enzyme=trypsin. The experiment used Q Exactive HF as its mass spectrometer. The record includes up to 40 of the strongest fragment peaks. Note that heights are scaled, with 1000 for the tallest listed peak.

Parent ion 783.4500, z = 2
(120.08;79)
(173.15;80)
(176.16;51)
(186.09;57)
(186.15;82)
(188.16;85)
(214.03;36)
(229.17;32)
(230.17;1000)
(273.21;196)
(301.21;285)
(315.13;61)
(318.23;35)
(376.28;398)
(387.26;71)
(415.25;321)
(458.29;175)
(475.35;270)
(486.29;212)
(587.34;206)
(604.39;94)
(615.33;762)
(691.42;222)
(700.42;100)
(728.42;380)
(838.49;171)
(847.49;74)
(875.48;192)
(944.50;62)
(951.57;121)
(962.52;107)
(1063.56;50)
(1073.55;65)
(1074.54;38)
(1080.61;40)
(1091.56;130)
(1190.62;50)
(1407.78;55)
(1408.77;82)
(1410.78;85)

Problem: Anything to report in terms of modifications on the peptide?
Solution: Yes, the peptide is modified: a TMT 6/10/11-plex tag on the N-terminus and a TMT 6/10/11-plex tag on K10.

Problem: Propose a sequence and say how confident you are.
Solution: [TMT6plex]-ANAELFSEVK[TMT6plex] (prob. 90%)

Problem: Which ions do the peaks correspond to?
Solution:
- 230.17: whole tag
- 615.33: b4
- 376.28: y1
- 728.42: b5
- 415.25: b2
- 301.21: b1
- 475.35: y2
- 691.42: y4
- 486.29: b3
- 587.34: a4
- 273.21: a1
- 875.48: b6
- 458.29: a3
- 838.49: y5
- 1091.56: b8
- 951.57: y6
- 962.52: b7
- 700.42: a5
- 604.39: y3
- 120.08: immonium F
- 847.49: a6
- 387.26: a2
- 1073.55: b8-H2O
- 944.50: b7-H2O
- 315.13: int NAE
- 186.09: int NA
- 1063.56: a8
- 1190.62: b9
- 1080.61: y7
- 1074.54: b8-NH3

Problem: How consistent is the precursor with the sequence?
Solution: The calculated m/z comes out at 783.4506, for an error of -0.8 ppm.

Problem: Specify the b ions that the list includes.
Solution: b1, b2, b3, b4, b5, b6, b7, b8 and b9.

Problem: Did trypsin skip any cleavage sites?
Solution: Count: 0.